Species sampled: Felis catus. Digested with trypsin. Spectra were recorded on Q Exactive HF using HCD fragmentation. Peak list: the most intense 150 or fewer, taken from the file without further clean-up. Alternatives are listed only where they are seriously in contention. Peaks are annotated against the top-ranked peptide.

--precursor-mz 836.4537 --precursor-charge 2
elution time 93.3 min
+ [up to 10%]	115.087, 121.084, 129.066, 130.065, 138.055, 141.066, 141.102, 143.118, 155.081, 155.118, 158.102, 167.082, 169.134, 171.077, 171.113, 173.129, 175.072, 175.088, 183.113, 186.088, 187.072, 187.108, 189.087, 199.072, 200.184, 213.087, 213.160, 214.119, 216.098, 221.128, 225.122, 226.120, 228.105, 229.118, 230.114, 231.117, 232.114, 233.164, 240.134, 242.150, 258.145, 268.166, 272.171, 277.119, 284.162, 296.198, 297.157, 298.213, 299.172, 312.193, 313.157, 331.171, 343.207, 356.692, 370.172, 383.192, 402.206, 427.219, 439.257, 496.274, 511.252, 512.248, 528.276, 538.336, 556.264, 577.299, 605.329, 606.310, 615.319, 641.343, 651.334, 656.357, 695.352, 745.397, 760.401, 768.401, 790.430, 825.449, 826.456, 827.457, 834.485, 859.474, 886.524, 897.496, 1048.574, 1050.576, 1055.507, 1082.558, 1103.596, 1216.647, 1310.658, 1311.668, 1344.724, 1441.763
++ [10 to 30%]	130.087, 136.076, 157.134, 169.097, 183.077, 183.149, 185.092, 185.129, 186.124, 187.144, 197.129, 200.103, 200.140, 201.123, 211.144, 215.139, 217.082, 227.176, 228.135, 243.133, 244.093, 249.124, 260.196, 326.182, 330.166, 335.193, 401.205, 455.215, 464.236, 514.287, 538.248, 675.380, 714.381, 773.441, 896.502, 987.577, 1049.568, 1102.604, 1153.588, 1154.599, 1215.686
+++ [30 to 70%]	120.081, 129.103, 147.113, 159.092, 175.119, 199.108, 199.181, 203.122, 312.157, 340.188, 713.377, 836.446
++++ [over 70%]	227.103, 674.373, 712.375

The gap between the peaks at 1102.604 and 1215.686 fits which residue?
The peaks are 113.082 apart, matching leucine or isoleucine (L/I) with residue mass 113.084.

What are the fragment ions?
674.373 [y6] | 129.103 [y1-H2O] | 836.446 [precursor++] | 147.113 [y1] | 312.157 [LDT-H2O internal] | 340.188 [PEL internal] | 203.122 [a2] | 455.215 [PELD internal] | 330.166 [LDT internal] | 773.441 [y7] | 130.087 [y1-NH3] | 1102.604 [y10] | 675.380 [y6 13C] | 1215.686 [y11] | 335.193 [y3] | 987.577 [y9] | 464.236 [y4] | 313.157 [LDT-H2O internal 13C] | 556.264 [PELDT internal] | 656.357 [y6-H2O] | 231.117 [b2] | 1344.724 [y12] | 886.524 [y8] | 427.219 [PLES internal] | 439.257 [VPEL internal] | 331.171 [LDT internal 13C]

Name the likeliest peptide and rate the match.
MVPELDTIVPLESTK
Estimated confidence: very strong, 99%

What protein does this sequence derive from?
Propionyl-CoA carboxylase beta chain, mitochondrial (PCCB, A0ABI7ZH36), residues 390 to 404.